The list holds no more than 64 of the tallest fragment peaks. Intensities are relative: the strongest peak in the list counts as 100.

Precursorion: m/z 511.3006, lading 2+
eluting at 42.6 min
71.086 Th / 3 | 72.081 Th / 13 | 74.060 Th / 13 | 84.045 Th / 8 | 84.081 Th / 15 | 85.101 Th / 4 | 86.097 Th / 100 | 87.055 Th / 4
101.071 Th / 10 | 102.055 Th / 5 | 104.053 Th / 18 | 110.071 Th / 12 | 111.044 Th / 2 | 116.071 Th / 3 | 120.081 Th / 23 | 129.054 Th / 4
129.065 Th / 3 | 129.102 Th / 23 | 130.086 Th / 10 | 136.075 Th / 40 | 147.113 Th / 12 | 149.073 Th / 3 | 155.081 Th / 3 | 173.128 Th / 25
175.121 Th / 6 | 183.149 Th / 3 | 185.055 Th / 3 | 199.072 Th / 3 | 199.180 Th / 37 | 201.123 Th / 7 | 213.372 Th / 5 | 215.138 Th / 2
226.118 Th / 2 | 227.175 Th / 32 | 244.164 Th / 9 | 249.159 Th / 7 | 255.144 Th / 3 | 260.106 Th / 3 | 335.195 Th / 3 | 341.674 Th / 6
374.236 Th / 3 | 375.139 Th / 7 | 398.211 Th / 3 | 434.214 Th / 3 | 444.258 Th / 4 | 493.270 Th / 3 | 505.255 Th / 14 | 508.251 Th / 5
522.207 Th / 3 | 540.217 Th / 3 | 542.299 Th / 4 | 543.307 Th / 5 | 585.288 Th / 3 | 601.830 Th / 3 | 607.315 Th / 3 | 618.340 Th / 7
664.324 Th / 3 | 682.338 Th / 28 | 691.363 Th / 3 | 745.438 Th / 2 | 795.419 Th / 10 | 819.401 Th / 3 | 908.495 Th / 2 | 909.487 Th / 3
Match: ILLPSYTSK [99%]
Modifications: none; Molecular formula: C48H80N10O14; Calculated monoisotopic mass: 1020.5855 Da; Mass error: +1.1 ppm; Cleavages seen: 6 of 8; Residues the ladder does not order: S5-Y6, T7-S8
Fragment matches: y1 (147.113), y3 (335.195), y5 (585.288), y6 (682.338), y6++ (341.674), y7 (795.419), y7++ (398.211), y8 (908.495), b2 (227.175), y1-H2O (129.102), y1-NH3 (130.086), y6-H2O (664.324), a2 (199.180), imm. T (74.060), imm. K-NH3 (84.081), imm. L/I (86.097), imm. Y (136.075)

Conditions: Derived from Maribacter sp. MAR_2009_72. Sample details: strain: MAR_2009_72 (DSM 29384); material: cells; medium: HaHa_100V with 0.3 g/L casamino acids; treatment: galactose; dose: 2 g/L; time: harvest at OD600 0.25. The protease here was trypsin. Mass spectrometer: Q Exactive HF. Fragmentation method: HCD.